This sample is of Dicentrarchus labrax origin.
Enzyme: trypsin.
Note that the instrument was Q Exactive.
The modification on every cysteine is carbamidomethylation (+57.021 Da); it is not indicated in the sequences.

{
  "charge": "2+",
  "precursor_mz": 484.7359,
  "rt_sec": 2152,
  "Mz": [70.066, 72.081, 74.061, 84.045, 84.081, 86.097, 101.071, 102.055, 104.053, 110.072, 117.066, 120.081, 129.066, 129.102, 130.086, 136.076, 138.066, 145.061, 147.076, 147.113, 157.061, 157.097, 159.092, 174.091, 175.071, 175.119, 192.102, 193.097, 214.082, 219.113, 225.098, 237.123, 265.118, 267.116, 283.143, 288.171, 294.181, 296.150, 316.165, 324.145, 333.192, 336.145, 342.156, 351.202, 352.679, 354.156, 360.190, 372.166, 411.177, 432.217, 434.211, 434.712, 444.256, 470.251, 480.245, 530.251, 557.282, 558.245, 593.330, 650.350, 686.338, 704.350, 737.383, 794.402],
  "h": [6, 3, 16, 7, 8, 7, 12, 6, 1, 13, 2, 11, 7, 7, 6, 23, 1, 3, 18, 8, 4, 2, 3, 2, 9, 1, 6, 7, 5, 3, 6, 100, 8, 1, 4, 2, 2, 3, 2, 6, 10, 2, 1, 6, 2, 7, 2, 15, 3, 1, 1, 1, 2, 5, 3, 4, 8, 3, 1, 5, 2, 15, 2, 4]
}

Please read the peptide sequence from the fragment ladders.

Precursor m/z 484.7359 at 2+ works out to 967.457 Da neutral mass.

y ladder from the C-terminus, baseline water + proton = 19.018:
y1 147.113: +128.095 = K
y2 333.192: +186.079 = W
y3 470.251: +137.059 = H
y4 557.282: +87.031 = S
y5 704.350: +147.068 = F
Delta mass, final y ion to intact peptide (MH+): 264.11 = possibly T + Y

Combined: {264.11}FSHWK. These steps give only the mass of each gap.

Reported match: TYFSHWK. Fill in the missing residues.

264.11: TY, 264.111 by calculation
Whole peptide: calculated 967.455 Da, measured 967.457.

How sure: firm
Identified fragments: {"a(1)": 74.061, "imm(K-NH3)": 84.081, "imm(H)": 110.072, "imm(F)": 120.081, "y(1)-H2O": 129.102, "y(1)-NH3": 130.086, "imm(Y)": 136.076, "y(1)": 147.113, "imm(W)": 159.092, "int SH": 225.098, "a(2)": 237.123, "b(2)": 265.118, "int HW-CO": 296.150, "y(2)-NH3": 316.165, "int HW": 324.145, "y(2)": 333.192, "y(5)++": 352.679, "int FSH-H2O": 354.156, "int FSH": 372.166, "int SHW": 411.177, "y(6)++": 434.211, "y(6)++ isotope": 434.712, "y(3)": 470.251, "y(4)": 557.282, "int FSHW": 558.245, "y(5)-H2O": 686.338, "y(5)": 704.350}